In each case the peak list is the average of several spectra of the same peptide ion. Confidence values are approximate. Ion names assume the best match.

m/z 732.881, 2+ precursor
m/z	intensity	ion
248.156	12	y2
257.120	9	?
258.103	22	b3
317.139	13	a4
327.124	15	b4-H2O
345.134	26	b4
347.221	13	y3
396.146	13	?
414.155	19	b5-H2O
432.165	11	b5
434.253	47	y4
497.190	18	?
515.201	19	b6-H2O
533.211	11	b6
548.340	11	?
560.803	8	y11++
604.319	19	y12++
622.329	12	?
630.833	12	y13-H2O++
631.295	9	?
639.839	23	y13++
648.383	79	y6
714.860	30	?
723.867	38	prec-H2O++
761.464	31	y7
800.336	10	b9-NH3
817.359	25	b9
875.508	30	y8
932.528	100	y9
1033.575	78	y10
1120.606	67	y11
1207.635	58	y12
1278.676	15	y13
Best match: N(+0.98)AASSTGNITLSVTK (99%)
Elemental formula: C60H105N17O25
Explained intensity: 89%
Cleavages seen: 11 of 14
Residues whose order the peaks leave open: N1-A2, T10-L11, T14-K15

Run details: Biological source: Zea mays. Fragmentation technique: CID.